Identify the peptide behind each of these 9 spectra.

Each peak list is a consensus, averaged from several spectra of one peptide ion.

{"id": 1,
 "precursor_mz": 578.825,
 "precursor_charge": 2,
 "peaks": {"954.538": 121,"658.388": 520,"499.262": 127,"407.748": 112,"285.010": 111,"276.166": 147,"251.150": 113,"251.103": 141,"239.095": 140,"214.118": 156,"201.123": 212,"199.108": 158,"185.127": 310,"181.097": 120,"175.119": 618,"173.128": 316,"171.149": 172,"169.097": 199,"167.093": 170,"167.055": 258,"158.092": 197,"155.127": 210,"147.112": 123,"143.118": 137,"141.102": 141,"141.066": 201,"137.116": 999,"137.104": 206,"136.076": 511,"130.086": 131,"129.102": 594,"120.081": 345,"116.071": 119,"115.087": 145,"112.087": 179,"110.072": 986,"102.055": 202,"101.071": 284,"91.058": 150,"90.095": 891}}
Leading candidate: VNERPATTLR (confidence 90%)
Peaks accounted for:
mz,ion
102.06,Imm-E
112.09,Imm-R-NH3
158.09,y1-NH3
175.12,y1
214.12,b2
407.75,y7 2+
499.26,b4
658.39,y6

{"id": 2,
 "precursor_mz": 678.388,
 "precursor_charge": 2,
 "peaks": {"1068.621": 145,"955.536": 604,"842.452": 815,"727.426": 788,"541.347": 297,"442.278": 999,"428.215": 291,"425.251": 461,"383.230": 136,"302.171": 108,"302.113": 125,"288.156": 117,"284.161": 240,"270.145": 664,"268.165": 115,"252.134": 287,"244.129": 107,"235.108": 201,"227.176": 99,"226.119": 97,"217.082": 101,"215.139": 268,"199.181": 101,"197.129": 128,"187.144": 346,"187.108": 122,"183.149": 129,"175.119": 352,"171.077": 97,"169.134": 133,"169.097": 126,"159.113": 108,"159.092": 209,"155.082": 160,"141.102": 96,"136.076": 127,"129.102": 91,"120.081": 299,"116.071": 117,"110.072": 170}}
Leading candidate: VSTLLDWVPGIR (confidence 99%)
Peaks accounted for:
mz,ion
155.08,int(PG)
159.09,Imm-W
159.11,a2
169.10,b2-H2O
169.13,int(VP-CO)
175.12,y1
187.11,b2
187.14,int(TL-CO)
197.13,int(VP)
199.18,int(LL-CO)
215.14,int(TL)
227.18,int(LL)
268.17,int(PGI)
270.15,b3-H2O
284.16,int(STL-H2O)
288.16,b3
302.11,int(DW)
302.17,int(STL)
383.23,b4-H2O
425.25,y4-NH3
442.28,y4
541.35,y5
727.43,y6
842.45,y7
955.54,y8
1068.62,y9

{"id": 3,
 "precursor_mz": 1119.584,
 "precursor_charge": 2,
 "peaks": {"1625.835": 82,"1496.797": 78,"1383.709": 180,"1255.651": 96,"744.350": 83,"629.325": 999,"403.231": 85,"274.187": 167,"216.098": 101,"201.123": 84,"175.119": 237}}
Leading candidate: VAASQGVELGAGIEIVDPEEVR (confidence 90%)
Peaks accounted for:
mz,ion
175.12,y1
216.10,int(SQ)
274.19,y2
403.23,y3
629.33,y5
744.35,y6
1255.65,y11
1383.71,y13
1496.80,y14
1625.84,y15

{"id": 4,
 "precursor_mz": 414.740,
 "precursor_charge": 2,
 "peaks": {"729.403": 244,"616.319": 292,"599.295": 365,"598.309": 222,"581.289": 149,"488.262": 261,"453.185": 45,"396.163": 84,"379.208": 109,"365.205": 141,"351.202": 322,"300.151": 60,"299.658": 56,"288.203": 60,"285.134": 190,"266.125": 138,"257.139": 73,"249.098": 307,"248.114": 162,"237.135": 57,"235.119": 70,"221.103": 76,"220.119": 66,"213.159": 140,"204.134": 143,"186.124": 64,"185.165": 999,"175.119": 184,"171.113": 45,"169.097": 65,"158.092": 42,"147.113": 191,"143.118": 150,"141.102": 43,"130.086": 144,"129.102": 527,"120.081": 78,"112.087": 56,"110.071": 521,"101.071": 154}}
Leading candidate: VIQHFGK (confidence 99%)
Peaks accounted for:
mz,ion
101.07,Imm-Q
110.07,Imm-H
120.08,Imm-F
129.10,y1-H2O
130.09,y1-NH3
147.11,y1
185.17,a2
186.12,y2-H2O
204.13,y2
213.16,b2
257.14,int(HF-CO)
266.13,int(QH)
285.13,int(HF)
300.15,y5-NH3 2+
351.20,y3
365.21,y6 2+
379.21,int(IQH)
488.26,y4
599.30,y5-NH3
616.32,y5
729.40,y6

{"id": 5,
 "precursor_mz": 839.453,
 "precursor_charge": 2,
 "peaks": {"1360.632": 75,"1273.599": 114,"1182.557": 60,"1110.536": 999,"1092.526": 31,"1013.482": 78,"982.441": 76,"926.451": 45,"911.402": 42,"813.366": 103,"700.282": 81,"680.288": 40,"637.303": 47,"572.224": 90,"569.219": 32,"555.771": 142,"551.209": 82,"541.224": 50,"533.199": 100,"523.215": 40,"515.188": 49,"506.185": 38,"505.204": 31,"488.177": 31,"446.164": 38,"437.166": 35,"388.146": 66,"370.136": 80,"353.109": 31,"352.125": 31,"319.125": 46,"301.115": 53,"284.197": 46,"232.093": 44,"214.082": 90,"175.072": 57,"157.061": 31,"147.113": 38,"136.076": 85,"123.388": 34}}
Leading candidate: VLALVTVASSPC(cam)FSAR (confidence 90%)
Peaks accounted for:
mz,ion
284.20,b3
911.40,y8
982.44,y9
1182.56,y11

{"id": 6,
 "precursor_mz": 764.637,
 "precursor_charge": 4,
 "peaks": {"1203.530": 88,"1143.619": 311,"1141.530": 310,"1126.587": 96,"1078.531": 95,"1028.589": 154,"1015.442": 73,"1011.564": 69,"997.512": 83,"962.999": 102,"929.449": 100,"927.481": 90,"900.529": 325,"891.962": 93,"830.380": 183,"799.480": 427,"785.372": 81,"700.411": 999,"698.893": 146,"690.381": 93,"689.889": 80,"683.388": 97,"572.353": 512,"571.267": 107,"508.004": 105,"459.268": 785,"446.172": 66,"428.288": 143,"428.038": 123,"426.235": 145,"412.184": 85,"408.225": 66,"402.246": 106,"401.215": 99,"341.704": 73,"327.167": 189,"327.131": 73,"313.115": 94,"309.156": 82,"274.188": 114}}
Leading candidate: VHFKGEVVN(deam)AAC(cam)AVDAGSVDQTVQLGQVR (confidence 90%)
Peaks accounted for:
mz,ion
274.19,y2
402.25,y3
446.17,int(C(cam)AVD)
459.27,y4
572.35,y5
683.39,y6-NH3
700.41,y6
799.48,y7
900.53,y8
1028.59,y9
1126.59,y10-NH3
1143.62,y10

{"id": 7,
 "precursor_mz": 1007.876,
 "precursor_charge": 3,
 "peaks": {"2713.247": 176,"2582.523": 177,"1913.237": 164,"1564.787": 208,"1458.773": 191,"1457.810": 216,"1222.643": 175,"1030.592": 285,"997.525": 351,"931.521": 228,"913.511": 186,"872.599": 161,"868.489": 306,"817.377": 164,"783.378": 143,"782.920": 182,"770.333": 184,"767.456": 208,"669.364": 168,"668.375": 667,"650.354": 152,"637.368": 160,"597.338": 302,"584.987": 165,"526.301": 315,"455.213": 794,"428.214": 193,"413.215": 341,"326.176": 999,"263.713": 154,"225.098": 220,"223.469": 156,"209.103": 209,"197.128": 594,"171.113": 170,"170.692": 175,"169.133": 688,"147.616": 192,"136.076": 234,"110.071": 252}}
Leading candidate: VAFGTLTQLVLENAPVEEIETVAALSHAV (confidence 90%)
Peaks accounted for:
mz,ion
110.07,Imm-H
169.13,int(PV-CO)
171.11,b2
197.13,int(PV)
209.10,int(HA)
225.10,int(SH)
326.18,y3
413.22,y4
428.21,int(LENA)
455.21,int(PVEE)
526.30,y5
597.34,y6
650.35,y7-H2O
668.38,y7
767.46,y8
782.92,y15 2+
868.49,y9
913.51,b9-H2O
931.52,b9
997.53,y10
1030.59,b10
1457.81,b14
1564.79,y15

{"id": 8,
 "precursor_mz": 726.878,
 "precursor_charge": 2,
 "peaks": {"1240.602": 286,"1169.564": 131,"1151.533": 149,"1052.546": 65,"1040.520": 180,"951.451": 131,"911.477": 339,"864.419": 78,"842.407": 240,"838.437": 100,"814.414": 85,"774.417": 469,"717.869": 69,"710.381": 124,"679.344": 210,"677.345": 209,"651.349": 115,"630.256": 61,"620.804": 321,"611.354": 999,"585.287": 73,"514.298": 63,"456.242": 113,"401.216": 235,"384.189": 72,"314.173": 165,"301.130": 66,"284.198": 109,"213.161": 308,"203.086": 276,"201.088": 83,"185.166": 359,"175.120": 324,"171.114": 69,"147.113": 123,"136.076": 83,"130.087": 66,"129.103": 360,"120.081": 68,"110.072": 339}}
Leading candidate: VLAEEHYPLPER (confidence 99%)
Peaks accounted for:
mz,ion
110.07,Imm-H
136.08,Imm-Y
175.12,y1
185.17,a2
201.09,int(AE)
213.16,b2
284.20,b3
301.13,int(HY)
314.17,int(LAE)
384.19,y3-NH3
401.22,y3
456.24,y7 2+
514.30,y4
585.29,y9 2+
611.35,y5
620.80,y10 2+
651.35,a6
677.35,y11 2+
679.34,b6
717.87,prec-H2O 2+
774.42,y6
814.41,a7
842.41,b7
911.48,y7
1040.52,y8
1052.55,b9
1169.56,y9
1240.60,y10

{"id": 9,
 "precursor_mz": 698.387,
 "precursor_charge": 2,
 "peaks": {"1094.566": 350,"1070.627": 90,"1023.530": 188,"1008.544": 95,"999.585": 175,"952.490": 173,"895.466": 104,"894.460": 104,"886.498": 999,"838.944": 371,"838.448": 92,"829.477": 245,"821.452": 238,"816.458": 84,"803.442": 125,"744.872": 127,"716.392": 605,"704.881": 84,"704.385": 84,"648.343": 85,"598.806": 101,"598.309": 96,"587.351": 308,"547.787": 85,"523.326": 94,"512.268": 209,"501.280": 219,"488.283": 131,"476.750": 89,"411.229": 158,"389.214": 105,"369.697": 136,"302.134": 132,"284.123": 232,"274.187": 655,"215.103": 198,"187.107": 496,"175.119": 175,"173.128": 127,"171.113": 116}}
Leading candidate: VPVINPNSMAALGI (confidence 90%)
Peaks accounted for:
mz,ion
171.11,y2-H2O
523.33,b5
803.44,b8-H2O
821.45,b8
952.49,b9
1023.53,b10
1094.57,b11

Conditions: The sample analysed here came from Escherichia coli. Peptide fragmentation: HCD.